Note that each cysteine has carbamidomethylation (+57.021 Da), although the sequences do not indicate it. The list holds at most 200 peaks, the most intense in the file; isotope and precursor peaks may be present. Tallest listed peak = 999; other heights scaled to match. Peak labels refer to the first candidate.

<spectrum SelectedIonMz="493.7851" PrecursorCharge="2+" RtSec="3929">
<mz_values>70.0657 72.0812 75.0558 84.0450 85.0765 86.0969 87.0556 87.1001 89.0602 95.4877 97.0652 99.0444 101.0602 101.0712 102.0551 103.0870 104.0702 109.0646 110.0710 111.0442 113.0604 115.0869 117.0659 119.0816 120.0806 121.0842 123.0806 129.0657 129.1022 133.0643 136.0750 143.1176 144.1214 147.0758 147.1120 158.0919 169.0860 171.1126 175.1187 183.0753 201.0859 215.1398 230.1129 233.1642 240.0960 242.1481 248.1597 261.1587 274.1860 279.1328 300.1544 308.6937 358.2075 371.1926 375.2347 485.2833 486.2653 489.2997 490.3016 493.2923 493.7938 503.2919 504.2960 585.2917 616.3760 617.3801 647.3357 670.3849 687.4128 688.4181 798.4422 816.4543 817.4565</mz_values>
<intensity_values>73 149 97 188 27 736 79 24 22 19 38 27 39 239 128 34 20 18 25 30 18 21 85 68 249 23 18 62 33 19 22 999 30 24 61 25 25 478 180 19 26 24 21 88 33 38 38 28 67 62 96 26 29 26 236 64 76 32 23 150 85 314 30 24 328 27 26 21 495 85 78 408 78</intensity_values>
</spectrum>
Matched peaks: 72.0812 [imm. V], 84.0450 [imm. E-H2O], 86.0969 [imm. L/I], 87.1001 [imm. L/I isotope], 101.0712 [imm. Q], 102.0551 [imm. E], 143.1176 [a(2)], 144.1214 [a(2) isotope], 158.0919 [y(1)-NH3], 171.1126 [b(2)], 175.1187 [y(1)], 183.0753 [int. EA-H2O], 201.0859 [int. EA], 230.1129 [int. QT], 242.1481 [int. LQ], 274.1860 [y(2)], 300.1544 [b(3)], 308.6937 [y(5)^2+], 358.2075 [y(3)-NH3], 371.1926 [b(4)], 375.2347 [y(3)], 485.2833 [y(4)-H2O], 486.2653 [y(4)-NH3], 503.2919 [y(4)], 504.2960 [y(4) isotope], 616.3760 [y(5)], 617.3801 [y(5) isotope], 670.3849 [y(6)-NH3], 687.4128 [y(6)], 688.4181 [y(6) isotope], 798.4422 [y(7)-H2O], 816.4543 [y(7)], 817.4565 [y(7) isotope]
Interpretation: GLEALQTVR, almost certain
Mods: none | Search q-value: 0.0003 | Protein match: PDZ domain-containing protein (CHLRE_16g668600v5, A8JB36) | Location: 76-84 | Organism: Chlamydomonas reinhardtii | Observed mass: 985.556 Da | Residues whose order the peaks leave open: G1-L2

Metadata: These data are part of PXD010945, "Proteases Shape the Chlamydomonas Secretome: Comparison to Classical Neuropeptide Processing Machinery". The sample derives from Chlamydomonas reinhardtii. Sample details: material: soluble secretome of mating gametes; extract: SDS-PAGE gel slice, tryptic digest. The protease here was trypsin. For these measurements the instrument was Orbitrap Fusion.